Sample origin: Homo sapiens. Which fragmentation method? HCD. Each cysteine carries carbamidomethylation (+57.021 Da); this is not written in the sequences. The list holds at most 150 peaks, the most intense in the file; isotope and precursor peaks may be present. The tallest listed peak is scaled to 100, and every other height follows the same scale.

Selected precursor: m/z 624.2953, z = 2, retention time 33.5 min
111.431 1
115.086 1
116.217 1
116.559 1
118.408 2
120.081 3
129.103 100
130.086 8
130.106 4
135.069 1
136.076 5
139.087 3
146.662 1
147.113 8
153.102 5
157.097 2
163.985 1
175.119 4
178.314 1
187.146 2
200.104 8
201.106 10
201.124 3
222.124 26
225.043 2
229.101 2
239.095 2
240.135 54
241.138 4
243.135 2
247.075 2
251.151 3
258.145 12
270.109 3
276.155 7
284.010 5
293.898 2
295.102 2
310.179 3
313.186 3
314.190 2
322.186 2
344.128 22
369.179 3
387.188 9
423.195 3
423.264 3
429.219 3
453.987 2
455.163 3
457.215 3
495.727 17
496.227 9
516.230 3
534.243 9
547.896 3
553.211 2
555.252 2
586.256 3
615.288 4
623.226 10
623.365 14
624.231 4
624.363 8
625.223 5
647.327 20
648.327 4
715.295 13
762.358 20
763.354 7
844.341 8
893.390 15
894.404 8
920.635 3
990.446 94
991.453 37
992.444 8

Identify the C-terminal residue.
Lysine, written K.

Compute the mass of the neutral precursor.
First m/z − 1.00728, then × 2: 1246.576 Da.

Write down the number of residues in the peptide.
A total of 10 residues.

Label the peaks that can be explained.
ion	m/z
y(1)-H2O+	129.10
y(1)-NH3+	130.09
y(1)-H2O+ iso1	130.11
y(1)+	147.11
int(PM-CO)	201.11
int(PM)	229.10
b(2)-H2O+	240.14
b(2)-H2O+ iso1	241.14
int(LE)	243.14
int(MD)	247.08
b(2)+	258.15
y(2)+	276.16
int(PMD)	344.13
y(3)-H2O+	387.19
int(PMDL)	457.22
y(8)++	495.73
y(8)++ iso1	496.23
y(4)-H2O+	516.23
y(4)+	534.24
int(PMDLE)	586.26
parent-H2O++	615.29
y(5)+	647.33
y(5)+ iso1	648.33
int(PMDLEE)	715.30
y(6)+	762.36
y(7)+	893.39
y(8)+	990.45
y(8)+ iso1	991.45

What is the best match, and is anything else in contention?
* EKPMDLEEEK, 0.99

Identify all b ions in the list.
b2.

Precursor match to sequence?
With a calculated m/z of 624.2948, the error comes to +0.7 ppm.

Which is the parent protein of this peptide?
Calmegin (CLGN, O14967), residues 531 to 540.